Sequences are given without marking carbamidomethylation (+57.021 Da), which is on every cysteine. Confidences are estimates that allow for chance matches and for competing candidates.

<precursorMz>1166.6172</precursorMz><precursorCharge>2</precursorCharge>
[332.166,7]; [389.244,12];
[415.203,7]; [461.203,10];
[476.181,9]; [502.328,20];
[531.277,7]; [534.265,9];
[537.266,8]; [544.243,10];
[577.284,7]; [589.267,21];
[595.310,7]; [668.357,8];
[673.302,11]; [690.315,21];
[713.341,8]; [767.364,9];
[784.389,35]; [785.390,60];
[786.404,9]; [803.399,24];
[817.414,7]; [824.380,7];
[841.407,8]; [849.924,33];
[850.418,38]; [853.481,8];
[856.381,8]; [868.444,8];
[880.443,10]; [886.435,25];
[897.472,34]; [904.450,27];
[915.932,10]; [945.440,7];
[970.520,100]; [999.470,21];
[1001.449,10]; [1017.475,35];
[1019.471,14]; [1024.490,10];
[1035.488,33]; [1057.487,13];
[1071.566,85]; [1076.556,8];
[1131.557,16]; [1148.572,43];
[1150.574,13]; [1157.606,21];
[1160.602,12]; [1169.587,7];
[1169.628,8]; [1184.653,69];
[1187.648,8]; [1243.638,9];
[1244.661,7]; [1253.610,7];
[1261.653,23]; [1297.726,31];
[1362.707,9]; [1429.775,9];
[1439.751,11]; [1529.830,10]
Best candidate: SMIEQTLTMIITPDQQLIEK
Conf.: very high, 99%
Error: +5.7 ppm
Share of listed intensity explained: 60%
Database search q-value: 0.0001
Precursor neutral mass: 2331.220 Da
Ions assigned: b(3) 332.166, y(3) 389.244, b(4) 461.203, y(4) 502.328, b(5) 589.267, b(6) 690.315, b(7)-H2O 785.390, b(7) 803.399, b(8)-H2O 886.435, b(8) 904.450, y(8) 970.520, b(9)-H2O 1017.475, b(9) 1035.488, y(9) 1071.566, b(10)-NH3 1131.557, b(10) 1148.572, prec-H2O^2+ 1157.606, y(10) 1184.653, b(11)-H2O 1243.638, b(11) 1261.653, y(11) 1297.726, b(12) 1362.707, y(13) 1529.830

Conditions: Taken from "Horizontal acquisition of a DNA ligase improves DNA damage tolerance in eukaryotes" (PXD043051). The biological source of the sample is Adineta vaga. Conditions of this sample: material: whole animal soluble protein extract. Protease for the digest: trypsin. Measurements were performed with timsTOF Pro as the instrument.